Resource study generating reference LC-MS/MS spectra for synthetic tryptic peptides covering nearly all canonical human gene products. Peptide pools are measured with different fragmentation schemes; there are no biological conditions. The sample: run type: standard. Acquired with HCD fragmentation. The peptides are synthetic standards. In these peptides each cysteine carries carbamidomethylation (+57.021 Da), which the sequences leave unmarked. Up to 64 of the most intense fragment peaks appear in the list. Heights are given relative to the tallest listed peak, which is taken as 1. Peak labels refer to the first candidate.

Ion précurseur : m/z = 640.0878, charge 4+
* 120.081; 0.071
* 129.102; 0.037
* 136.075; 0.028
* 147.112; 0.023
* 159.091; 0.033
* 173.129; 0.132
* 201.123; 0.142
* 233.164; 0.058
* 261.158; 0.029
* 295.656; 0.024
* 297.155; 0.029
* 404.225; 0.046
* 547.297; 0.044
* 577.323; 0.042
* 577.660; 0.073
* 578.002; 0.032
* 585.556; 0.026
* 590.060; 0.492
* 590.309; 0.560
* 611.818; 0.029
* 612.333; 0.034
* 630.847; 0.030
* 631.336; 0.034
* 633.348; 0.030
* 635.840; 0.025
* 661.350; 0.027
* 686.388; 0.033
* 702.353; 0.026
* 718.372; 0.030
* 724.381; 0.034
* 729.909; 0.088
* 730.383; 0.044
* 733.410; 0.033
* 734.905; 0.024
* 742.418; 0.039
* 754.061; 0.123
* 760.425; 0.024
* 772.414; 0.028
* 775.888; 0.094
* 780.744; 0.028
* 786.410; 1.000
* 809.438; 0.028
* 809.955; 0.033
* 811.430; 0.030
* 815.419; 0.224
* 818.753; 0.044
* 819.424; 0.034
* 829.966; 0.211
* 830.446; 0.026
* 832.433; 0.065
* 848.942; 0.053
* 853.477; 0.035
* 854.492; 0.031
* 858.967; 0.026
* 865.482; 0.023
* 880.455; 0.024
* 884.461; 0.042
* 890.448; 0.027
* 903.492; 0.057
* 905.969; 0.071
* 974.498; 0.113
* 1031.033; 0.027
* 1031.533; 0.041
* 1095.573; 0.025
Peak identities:
786.410 y20^3
590.309 y4
590.060 y20^4
815.419 y21^3
201.123 b2
173.129 a2
754.061 y19^3
974.498 y16^2
775.888 y13^2
905.969 y15^2
120.081 F immonium
832.433 y14^2
233.164 int. FL-CO
404.225 y3
730.383 y18^3
547.297 int. PAQLH
1031.533 y17^2 isotope
159.091 W immonium
718.372 y6
611.818 y21^4
261.158 int. FL
297.155 int. PAQ
1031.033 y17^2
890.448 y8
661.350 y5
702.353 y12^2
635.840 p-NH3^4
295.656 y4^2
ID: LSPAQLHFLFLREDTAGAWQTR
Conf.: firm
Molecular formula: C117H177N33O32 | Matched intensity: 72% | Bonds covered: 15 of 21 | Observed mass: 2556.322 Da | Order taken from the database: L11-D14, T15-A16, Q20-R22